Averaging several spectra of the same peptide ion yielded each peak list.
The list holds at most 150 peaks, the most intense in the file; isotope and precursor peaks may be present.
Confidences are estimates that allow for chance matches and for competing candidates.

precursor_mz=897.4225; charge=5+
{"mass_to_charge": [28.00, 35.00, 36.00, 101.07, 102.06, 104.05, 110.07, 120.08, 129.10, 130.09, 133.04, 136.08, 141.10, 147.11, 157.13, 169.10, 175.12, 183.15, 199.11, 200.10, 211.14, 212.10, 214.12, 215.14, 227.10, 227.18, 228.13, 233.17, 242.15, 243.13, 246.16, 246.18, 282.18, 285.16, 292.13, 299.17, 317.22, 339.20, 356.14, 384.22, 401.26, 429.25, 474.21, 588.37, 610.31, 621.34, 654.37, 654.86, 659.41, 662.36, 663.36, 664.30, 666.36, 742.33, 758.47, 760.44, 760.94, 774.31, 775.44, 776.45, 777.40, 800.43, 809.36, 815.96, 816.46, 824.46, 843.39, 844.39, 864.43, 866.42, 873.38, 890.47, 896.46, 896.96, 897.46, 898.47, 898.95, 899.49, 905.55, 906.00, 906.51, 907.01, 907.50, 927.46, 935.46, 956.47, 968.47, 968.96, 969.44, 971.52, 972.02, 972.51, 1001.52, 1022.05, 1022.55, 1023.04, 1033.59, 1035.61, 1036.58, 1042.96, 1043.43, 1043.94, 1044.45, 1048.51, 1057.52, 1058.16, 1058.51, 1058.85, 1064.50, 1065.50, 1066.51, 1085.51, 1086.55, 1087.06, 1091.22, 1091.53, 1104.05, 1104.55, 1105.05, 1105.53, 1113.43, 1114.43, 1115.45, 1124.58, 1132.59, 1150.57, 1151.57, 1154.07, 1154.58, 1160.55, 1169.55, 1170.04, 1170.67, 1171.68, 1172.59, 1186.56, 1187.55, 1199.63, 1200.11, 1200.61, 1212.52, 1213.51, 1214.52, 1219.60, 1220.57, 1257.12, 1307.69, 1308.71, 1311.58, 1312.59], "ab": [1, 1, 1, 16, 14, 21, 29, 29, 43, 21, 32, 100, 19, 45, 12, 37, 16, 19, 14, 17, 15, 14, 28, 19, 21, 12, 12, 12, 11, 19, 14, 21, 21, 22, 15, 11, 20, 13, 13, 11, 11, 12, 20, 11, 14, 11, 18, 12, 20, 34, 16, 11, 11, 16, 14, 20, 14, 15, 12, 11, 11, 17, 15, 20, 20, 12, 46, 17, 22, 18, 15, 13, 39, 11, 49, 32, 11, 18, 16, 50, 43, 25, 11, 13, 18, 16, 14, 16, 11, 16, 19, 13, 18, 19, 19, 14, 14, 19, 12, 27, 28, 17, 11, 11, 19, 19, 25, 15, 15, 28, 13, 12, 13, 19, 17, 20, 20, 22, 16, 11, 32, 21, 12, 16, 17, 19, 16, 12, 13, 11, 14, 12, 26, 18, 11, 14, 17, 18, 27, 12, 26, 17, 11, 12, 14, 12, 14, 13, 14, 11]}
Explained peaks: y1 (147.11); y2 (246.18); y3 (317.22); y6 (588.37); y7 (659.41); y8 (758.47); y9 (905.55); y10 (1033.59); y11 (1170.67); y12 (1307.69); y12^2+ (654.37); y14^2+ (760.44); y15^2+ (824.46); y16^2+ (906.00); y17^2+ (971.52); y18^2+ (1022.05); y19^2+ (1086.55); y21^2+ (1199.63); y22^2+ (1257.12); y27^3+ (1058.16); y28^3+ (1091.22); b2 (169.10); b3 (282.18); b4 (429.25); b7 (809.36); b10 (1113.43); b11 (1212.52); b12 (1311.58); b18^2+ (1043.43); y1-H2O (129.10); y1-NH3 (130.09); y15-NH3^2+ (815.96); a2 (141.10); a4 (401.26); int(PL-CO) (183.15); int(PE-CO) (199.11); int(PL) (211.14); int(PE) (227.10); int(QV) (228.13); int(YQ) (292.13); int(PEE) (356.14); imm. Q (101.07); imm. E (102.06); imm. M (104.05); imm. H (110.07); imm. F (120.08); imm. C(cam) (133.04); imm. Y (136.08); y12^2+ 13C (654.86); y14^2+ 13C (760.94); y15-NH3^2+ 13C (816.46); y16^2+ 13C (906.51); y16^2+ 13C2 (907.01); y16^2+ 13C3 (907.50); y17^2+ 13C (972.02); y17^2+ 13C2 (972.51); y18^2+ 13C (1022.55); y18^2+ 13C2 (1023.04); b18^2+ 13C (1043.94); b18^2+ 13C2 (1044.45); y27^3+ 13C (1058.51); y27^3+ 13C2 (1058.85); y19^2+ 13C (1087.06); b10 13C (1114.43); b10 13C2 (1115.45); y11 13C (1171.68); y21^2+ 13C (1200.11); y21^2+ 13C2 (1200.61); b11 13C (1213.51); b11 13C2 (1214.52); y12 13C (1308.71); b12 13C (1312.59)
Likeliest peptide: APLFGYC(cam)C(cam)SGVVYTEHEN(deam)PEETMYQVLHHQFVASALAVK, high
Chemical formula: C201H296N50O61S3; Calculated monoisotopic mass: 4482.0759 Da; Taxon: Escherichia coli; Residues whose order the peaks leave open: A1-P2, G5-C7, C8-G10, Y13-E17, P19-E20, V26-L27, S34-L36

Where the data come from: The sample derives from Escherichia coli. Fragmentation was carried out by HCD.